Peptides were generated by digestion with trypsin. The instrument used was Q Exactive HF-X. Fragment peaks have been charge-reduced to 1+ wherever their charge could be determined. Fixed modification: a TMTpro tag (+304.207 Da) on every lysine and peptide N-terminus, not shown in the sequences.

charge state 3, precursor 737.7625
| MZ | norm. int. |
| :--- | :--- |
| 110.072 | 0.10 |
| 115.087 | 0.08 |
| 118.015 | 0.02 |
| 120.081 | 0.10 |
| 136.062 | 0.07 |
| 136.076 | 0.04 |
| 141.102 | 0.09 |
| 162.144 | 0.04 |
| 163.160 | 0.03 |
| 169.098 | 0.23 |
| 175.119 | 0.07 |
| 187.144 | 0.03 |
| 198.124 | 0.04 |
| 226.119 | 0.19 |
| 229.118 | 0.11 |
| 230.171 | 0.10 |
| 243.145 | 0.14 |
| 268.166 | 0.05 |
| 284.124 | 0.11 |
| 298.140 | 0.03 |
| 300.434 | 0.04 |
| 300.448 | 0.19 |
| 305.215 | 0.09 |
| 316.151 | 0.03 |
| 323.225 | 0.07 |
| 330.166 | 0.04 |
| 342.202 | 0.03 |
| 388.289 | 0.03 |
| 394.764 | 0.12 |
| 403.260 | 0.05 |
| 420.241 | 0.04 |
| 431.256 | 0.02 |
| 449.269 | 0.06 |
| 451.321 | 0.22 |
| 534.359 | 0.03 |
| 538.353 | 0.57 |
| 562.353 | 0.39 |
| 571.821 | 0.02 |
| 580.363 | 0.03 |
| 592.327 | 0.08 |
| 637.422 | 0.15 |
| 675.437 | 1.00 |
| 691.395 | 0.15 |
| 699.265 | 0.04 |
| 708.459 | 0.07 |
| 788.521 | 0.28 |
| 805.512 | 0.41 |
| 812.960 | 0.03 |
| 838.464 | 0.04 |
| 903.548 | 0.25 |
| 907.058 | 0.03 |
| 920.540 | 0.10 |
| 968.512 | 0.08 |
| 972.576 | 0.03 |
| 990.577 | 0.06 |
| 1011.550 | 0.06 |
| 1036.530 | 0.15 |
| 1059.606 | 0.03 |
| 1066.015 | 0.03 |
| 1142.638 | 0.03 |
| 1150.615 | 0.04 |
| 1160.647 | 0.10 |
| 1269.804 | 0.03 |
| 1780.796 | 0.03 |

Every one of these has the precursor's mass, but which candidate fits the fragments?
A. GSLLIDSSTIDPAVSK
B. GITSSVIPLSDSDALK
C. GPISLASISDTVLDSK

Answer: A

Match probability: 99%
Fragment ions: y1 451.32; y2 538.35; y3 637.42; y4 708.46; y5 805.51; y5 2+ 403.26; y6 920.54; b2 449.27; b3 562.35; b4 675.44; b5 788.52; b6 903.55; b7 990.58; b2-H2O 431.26; b7-H2O 972.58; b8-H2O 1059.61; b9-H2O 1160.65; a3 534.36; int PA-CO 141.10; int PA 169.10; int ID 229.12; int PAV 268.17; int DPA 284.12; int IDS-H2O 298.14; int IDS 316.15; int TID 330.17; int LID 342.20; whole tag 305.22